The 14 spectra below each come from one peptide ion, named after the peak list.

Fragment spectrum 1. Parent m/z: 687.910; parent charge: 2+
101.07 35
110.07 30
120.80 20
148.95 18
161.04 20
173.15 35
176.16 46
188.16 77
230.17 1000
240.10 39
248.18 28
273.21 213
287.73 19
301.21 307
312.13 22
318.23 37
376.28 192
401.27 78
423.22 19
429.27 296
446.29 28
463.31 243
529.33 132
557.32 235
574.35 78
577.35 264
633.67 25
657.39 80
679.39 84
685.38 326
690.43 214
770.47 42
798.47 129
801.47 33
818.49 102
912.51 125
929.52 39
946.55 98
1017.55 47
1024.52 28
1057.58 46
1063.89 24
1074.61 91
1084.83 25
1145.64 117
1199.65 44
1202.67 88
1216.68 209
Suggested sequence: (tmt)-AQQQLNSK(tmt) (confidence 0.99)
Chemical formula: C53[13C]8H105N15[15N]2O18 | Cleavages seen: 7 of 7 | Precursor neutral mass: 1373.805 Da
Fragment assignments: 101.07: imm Q | 230.17: tag ion | 273.21: a1 | 301.21: b1 | 376.28: y1 | 401.27: a2 | 429.27: b2 | 463.31: y2 | 529.33: a3 | 557.32: b3 | 577.35: y3 | 657.39: a4 | 679.39: precursor-NH3++ | 685.38: b4 | 690.43: y4 | 770.47: a5 | 798.47: b5 | 801.47: y5-NH3 | 818.49: y5 | 912.51: b6 | 929.52: y6-NH3 | 946.55: y6 | 1057.58: y7-NH3 | 1074.61: y7

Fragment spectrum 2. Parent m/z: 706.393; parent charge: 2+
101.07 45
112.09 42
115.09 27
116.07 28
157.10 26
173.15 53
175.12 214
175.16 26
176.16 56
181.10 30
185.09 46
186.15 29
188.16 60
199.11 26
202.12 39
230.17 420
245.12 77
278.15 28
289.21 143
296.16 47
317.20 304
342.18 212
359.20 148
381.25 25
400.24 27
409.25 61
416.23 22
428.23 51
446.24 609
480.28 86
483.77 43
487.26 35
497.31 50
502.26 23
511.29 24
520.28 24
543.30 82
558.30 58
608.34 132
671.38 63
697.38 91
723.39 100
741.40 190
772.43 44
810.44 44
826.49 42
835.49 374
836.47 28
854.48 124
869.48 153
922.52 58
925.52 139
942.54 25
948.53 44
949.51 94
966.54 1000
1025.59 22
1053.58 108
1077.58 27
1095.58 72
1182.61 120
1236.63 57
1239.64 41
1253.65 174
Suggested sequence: (tmt)-SEPPTLAQPSR (confidence 0.99)
Chemical formula: C58[13C]4H103N16[15N]O20 | Cleavages seen: 9 of 10 | Precursor neutral mass: 1410.771 Da
Fragment assignments: 101.07: imm Q | 112.09: imm R-NH3 | 157.10: internal PS-CO | 175.12: y1 | 181.10: internal PT-H2O | 185.09: internal PS | 199.11: internal PT | 230.17: tag ion | 245.12: y2-NH3 | 278.15: internal PPT-H2O | 289.21: a1 | 296.16: internal PPT | 317.20: b1 | 342.18: y3-NH3 | 359.20: y3 | 409.25: internal PPTL | 428.23: b2-H2O | 446.24: b2 | 480.28: internal PPTLA | 483.77: y9++ | 487.26: y4 | 511.29: internal PTLAQ | 543.30: b3 | 558.30: y5 | 608.34: internal PPTLAQ | 671.38: y6 | 697.38: precursor-H2O++ | 723.39: b5-H2O | 741.40: b5 | 772.43: y7 | 826.49: a6 | 836.47: b6-H2O | 854.48: b6 | 869.48: y8 | 925.52: b7 | 948.53: y9-H2O | 949.51: y9-NH3 | 966.54: y9 | 1025.59: a8 | 1053.58: b8 | 1077.58: y10-H2O | 1095.58: y10

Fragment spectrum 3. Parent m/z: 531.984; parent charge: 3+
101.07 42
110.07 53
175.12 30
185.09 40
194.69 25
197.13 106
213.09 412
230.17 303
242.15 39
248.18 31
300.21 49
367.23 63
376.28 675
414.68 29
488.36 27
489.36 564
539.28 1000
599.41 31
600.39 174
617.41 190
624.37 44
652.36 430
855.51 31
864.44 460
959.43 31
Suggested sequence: (tmt)-HGDLPDIQIK(tmt) (confidence 0.99)
Chemical formula: C66[13C]8H122N16[15N]2O20 | Cleavages seen: 7 of 9 | Precursor neutral mass: 1592.930 Da
Fragment assignments: 101.07: imm Q | 110.07: imm H | 185.09: internal PD-CO | 213.09: internal PD | 230.17: tag ion | 242.15: internal IQ | 367.23: b1 | 376.28: y1 | 489.36: y2 | 539.28: b3 | 599.41: y3-H2O | 600.39: y3-NH3 | 617.41: y3 | 624.37: a4 | 652.36: b4 | 864.44: b6

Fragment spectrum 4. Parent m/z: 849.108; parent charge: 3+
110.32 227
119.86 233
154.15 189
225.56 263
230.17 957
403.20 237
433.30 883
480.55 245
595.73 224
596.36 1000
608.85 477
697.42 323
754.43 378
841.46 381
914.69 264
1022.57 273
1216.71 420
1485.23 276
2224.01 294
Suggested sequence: (tmt)-K(tmt)TGVAGEDMQDNSGTYGK(tmt) (confidence 0.90)
Chemical formula: C99[13C]12H180N25[15N]3O37S | Cleavages seen: 6 of 17 | Precursor neutral mass: 2544.302 Da
Fragment assignments: 230.17: tag ion | 433.30: y2 | 596.36: y3 | 608.85: b8++ | 697.42: y4 | 754.43: y5 | 841.46: y6 | 1216.71: b8

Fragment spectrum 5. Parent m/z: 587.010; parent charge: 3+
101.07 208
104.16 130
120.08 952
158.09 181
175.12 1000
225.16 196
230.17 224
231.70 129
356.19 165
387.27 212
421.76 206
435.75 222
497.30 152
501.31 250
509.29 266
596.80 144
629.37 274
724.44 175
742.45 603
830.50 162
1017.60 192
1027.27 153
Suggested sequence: (tmt)-RAGLNEFIQNLVR (confidence 0.99)
Chemical formula: C75[13C]4H132N23[15N]O21 | Cleavages seen: 6 of 12 | Precursor neutral mass: 1758.008 Da
Fragment assignments: 101.07: imm Q | 120.08: imm F | 158.09: y1-NH3 | 175.12: y1 | 230.17: tag ion | 356.19: internal IQN | 387.27: y3 | 435.75: b6++ | 497.30: b3-NH3 | 501.31: y4 | 509.29: b7++ | 629.37: y5 | 724.44: b5-NH3 | 742.45: y6

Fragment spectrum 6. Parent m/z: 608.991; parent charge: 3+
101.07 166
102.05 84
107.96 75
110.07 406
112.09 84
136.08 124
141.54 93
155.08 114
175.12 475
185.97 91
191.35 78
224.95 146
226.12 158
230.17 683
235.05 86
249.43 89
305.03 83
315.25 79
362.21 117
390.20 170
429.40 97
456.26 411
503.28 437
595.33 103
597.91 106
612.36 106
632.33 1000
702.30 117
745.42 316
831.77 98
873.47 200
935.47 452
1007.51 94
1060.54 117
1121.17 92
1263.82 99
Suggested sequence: (tmt)-C(cam)LELQPQDRPPSR (confidence 0.99)
Chemical formula: C74[13C]4H130N23[15N]O24S | Cleavages seen: 8 of 12 | Precursor neutral mass: 1823.951 Da
Fragment assignments: 101.07: imm Q | 102.05: imm E | 112.09: imm R-NH3 | 175.12: y1 | 226.12: internal QP | 230.17: tag ion | 362.21: a1 | 390.20: b1 | 456.26: y4 | 503.28: b2 | 595.33: y5-NH3 | 612.36: y5 | 632.33: b3 | 745.42: b4 | 873.47: b5 | 935.47: y8-NH3

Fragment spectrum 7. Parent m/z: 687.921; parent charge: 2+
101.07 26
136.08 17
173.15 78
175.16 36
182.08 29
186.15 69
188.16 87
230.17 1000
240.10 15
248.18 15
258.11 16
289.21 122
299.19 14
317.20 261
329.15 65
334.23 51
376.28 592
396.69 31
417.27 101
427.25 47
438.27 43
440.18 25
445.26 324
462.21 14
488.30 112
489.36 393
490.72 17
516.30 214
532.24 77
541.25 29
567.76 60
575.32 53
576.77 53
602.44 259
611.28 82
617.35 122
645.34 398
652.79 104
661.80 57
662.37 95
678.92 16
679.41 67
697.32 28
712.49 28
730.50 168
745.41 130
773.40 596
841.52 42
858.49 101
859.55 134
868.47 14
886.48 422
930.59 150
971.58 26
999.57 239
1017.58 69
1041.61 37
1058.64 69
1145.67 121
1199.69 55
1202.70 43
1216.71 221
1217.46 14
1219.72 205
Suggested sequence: (tmt)-SQAEQLLK(tmt) (confidence 0.99)
Chemical formula: C55[13C]8H109N13[15N]2O18 | Cleavages seen: 7 of 7 | Precursor neutral mass: 1373.827 Da
Fragment assignments: 101.07: imm Q | 230.17: tag ion | 240.10: internal EQ-H2O | 258.11: internal EQ | 289.21: a1 | 317.20: b1 | 329.15: internal QAE | 376.28: y1 | 417.27: a2 | 427.25: b2-H2O | 445.26: b2 | 488.30: a3 | 489.36: y2 | 516.30: b3 | 602.44: y3 | 617.35: a4 | 645.34: b4 | 678.92: precursor-H2O++ | 679.41: precursor-NH3++ | 712.49: y4-H2O | 730.50: y4 | 745.41: a5 | 773.40: b5 | 858.49: a6 | 859.55: y5 | 868.47: b6-H2O | 886.48: b6 | 930.59: y6 | 971.58: a7 | 999.57: b7 | 1041.61: y7-NH3 | 1058.64: y7

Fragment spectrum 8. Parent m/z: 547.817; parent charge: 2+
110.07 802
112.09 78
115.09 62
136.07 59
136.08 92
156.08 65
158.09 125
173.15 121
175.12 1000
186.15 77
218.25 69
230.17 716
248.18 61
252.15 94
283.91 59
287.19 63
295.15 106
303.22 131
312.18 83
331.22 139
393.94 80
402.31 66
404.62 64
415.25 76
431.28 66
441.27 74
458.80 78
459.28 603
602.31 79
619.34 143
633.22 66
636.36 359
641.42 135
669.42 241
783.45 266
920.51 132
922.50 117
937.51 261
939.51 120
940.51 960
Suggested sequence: (tmt)-TQPLNHR (confidence 0.95)
Chemical formula: C44[13C]4H80N15[15N]O13 | Cleavages seen: 5 of 6 | Precursor neutral mass: 1093.619 Da
Fragment assignments: 110.07: imm H | 112.09: imm R-NH3 | 158.09: y1-NH3 | 175.12: y1 | 230.17: tag ion | 295.15: y2-NH3 | 303.22: a1 | 312.18: y2 | 331.22: b1 | 431.28: a2 | 441.27: b2-H2O | 459.28: b2 | 619.34: y5-NH3 | 636.36: y5 | 641.42: a4 | 669.42: b4 | 783.45: b5 | 920.51: b6

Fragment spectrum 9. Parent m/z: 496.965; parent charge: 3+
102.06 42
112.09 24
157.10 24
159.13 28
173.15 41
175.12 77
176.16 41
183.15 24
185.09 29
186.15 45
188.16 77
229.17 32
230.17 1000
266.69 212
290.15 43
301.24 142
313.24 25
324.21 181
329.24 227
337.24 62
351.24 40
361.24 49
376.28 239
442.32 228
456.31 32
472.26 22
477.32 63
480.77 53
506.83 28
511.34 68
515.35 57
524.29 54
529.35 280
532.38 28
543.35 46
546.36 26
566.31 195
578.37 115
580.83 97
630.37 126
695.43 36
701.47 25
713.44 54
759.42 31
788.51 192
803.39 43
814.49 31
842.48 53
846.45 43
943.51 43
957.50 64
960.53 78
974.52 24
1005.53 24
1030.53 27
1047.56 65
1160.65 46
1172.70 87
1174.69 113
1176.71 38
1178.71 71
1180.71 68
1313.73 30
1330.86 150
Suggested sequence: (tmt)-VISPSEDRK(tmt) (confidence 0.99)
Chemical formula: C59[13C]8H115N15[15N]2O20 | Cleavages seen: 7 of 8 | Precursor neutral mass: 1487.873 Da
Fragment assignments: 102.06: imm E | 112.09: imm R-NH3 | 157.10: internal SP-CO | 185.09: internal SP | 230.17: tag ion | 266.69: y2++ | 301.24: a1 | 324.21: y3++ | 329.24: b1 | 376.28: y1 | 442.32: b2 | 472.26: y6-NH3++ | 480.77: y6++ | 511.34: b3-H2O | 515.35: y2-NH3 | 524.29: y7++ | 529.35: b3 | 532.38: y2 | 580.83: y8++ | 630.37: y3-NH3 | 695.43: b5-H2O | 713.44: b5 | 759.42: y4-NH3 | 814.49: a6 | 842.48: b6 | 846.45: y5-NH3 | 943.51: y6-NH3 | 957.50: b7 | 960.53: y6 | 1030.53: y7-NH3 | 1047.56: y7 | 1160.65: y8

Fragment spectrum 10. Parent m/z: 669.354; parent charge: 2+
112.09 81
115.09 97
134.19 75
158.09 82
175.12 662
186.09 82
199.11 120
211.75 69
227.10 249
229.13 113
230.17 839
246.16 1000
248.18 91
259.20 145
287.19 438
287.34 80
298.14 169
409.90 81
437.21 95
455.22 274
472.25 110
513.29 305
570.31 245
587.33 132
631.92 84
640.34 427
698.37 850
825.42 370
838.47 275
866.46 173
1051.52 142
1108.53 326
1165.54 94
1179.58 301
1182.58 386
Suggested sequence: (tmt)-GPEGQPAPEAR (confidence 0.99)
Chemical formula: C54[13C]4H93N16[15N]O19 | Cleavages seen: 7 of 10 | Precursor neutral mass: 1336.693 Da
Fragment assignments: 112.09: imm R-NH3 | 158.09: y1-NH3 | 175.12: y1 | 186.09: internal GQ | 199.11: internal PE-CO | 227.10: internal PE | 229.13: y2-NH3 | 230.17: tag ion | 246.16: y2 | 259.20: a1 | 287.19: b1 | 298.14: internal APE | 455.22: y4-NH3 | 472.25: y4 | 513.29: b3 | 570.31: b4 | 640.34: y6 | 698.37: b5 | 825.42: y8 | 838.47: a7 | 866.46: b7 | 1051.52: y10

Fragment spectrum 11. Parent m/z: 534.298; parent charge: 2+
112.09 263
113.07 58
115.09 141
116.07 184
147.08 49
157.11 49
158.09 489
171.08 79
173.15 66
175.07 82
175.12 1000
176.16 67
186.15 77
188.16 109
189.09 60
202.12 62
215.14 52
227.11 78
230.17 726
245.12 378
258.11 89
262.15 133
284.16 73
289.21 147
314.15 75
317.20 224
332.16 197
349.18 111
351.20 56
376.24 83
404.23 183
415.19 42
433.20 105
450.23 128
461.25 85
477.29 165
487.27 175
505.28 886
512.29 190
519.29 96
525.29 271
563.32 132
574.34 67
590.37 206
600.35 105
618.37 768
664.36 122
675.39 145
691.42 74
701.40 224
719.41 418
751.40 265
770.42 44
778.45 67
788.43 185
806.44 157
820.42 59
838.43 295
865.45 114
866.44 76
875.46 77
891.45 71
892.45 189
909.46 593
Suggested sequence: (tmt)-SSTLTSSR (confidence 0.99)
Chemical formula: C40[13C]4H79N12[15N]O17 | Cleavages seen: 7 of 7 | Precursor neutral mass: 1066.581 Da
Fragment assignments: 112.09: imm R-NH3 | 147.08: internal SS-CO | 157.11: y1-H2O | 158.09: y1-NH3 | 171.08: internal ST-H2O | 175.07: internal SS | 175.12: y1 | 189.09: internal ST | 215.14: internal TL | 230.17: tag ion | 245.12: y2-NH3 | 262.15: y2 | 289.21: a1 | 317.20: b1 | 332.16: y3-NH3 | 349.18: y3 | 376.24: a2 | 404.23: b2 | 433.20: y4-NH3 | 450.23: y4 | 477.29: a3 | 487.27: b3-H2O | 505.28: b3 | 525.29: precursor-H2O++ | 563.32: y5 | 590.37: a4 | 600.35: b4-H2O | 618.37: b4 | 664.36: y6 | 691.42: a5 | 701.40: b5-H2O | 719.41: b5 | 751.40: y7 | 778.45: a6 | 788.43: b6-H2O | 806.44: b6 | 875.46: b7-H2O

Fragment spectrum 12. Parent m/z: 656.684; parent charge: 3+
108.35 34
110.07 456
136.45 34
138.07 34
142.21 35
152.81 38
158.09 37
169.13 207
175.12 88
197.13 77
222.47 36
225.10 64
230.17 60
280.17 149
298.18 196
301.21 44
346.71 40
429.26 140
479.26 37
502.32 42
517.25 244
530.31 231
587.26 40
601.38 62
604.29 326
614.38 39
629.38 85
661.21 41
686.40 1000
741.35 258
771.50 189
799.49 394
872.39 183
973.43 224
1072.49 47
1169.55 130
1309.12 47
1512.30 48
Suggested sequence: (tmt)-AQTVGLPVTMHSPNMR (confidence 0.99)
Chemical formula: C81[13C]4H143N24[15N]O24S2 | Cleavages seen: 13 of 15 | Precursor neutral mass: 1967.030 Da
Fragment assignments: 110.07: imm H | 158.09: y1-NH3 | 169.13: internal PV-CO | 175.12: y1 | 197.13: internal PV | 225.10: internal HS | 230.17: tag ion | 280.17: internal PVT-H2O | 298.18: internal PVT | 301.21: b1 | 429.26: b2 | 502.32: a3 | 517.25: y4 | 530.31: b3 | 587.26: y5-NH3 | 601.38: a4 | 604.29: y5 | 629.38: b4 | 686.40: b5 | 741.35: y6 | 771.50: a6 | 799.49: b6 | 872.39: y7 | 973.43: y8 | 1072.49: y9 | 1169.55: y10

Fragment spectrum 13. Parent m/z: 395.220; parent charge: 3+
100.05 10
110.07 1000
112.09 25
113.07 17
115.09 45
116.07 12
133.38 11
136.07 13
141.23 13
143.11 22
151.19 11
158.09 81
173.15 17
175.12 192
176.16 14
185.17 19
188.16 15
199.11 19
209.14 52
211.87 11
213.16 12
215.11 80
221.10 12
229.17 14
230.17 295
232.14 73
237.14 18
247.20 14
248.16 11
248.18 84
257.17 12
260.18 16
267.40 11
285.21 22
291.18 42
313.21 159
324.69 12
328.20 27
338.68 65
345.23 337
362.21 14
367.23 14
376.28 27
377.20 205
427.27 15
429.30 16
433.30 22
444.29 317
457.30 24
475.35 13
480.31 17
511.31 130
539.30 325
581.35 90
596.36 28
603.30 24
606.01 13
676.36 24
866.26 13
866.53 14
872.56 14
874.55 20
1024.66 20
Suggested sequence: (tmt)-M(ox)PEHVLGR (confidence 0.99)
Chemical formula: C48[13C]4H87N14[15N]O14S | Cleavages seen: 6 of 7 | Precursor neutral mass: 1182.638 Da
Fragment assignments: 110.07: imm H | 112.09: imm R-NH3 | 158.09: y1-NH3 | 175.12: y1 | 185.17: internal VL-CO | 209.14: internal HV-CO | 213.16: internal VL | 215.11: y2-NH3 | 230.17: tag ion | 232.14: y2 | 237.14: internal HV | 291.18: y5++ | 328.20: y3-NH3 | 345.23: y3 | 377.20: b1 | 444.29: y4 | 539.30: b3-CH4SO | 581.35: y5 | 603.30: b3 | 676.36: b4-CH4SO

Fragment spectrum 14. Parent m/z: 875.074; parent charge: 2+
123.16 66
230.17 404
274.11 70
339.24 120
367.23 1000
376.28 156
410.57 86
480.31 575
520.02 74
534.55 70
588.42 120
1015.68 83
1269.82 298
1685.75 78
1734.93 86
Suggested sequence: (tmt)-HIPSLATVILVK(tmt) (confidence 0.90)
Chemical formula: C77[13C]8H147N17[15N]2O19 | Cleavages seen: 4 of 11 | Precursor neutral mass: 1748.133 Da
Fragment assignments: 230.17: tag ion | 339.24: a1 | 367.23: b1 | 376.28: y1 | 480.31: b2 | 588.42: y3 | 1269.82: y10

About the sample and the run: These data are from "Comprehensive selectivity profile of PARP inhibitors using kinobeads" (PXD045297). The specimen is from Homo sapiens. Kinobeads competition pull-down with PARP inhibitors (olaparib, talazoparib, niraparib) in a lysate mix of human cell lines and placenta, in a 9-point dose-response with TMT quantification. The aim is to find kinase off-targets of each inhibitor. Digestion protease: trypsin.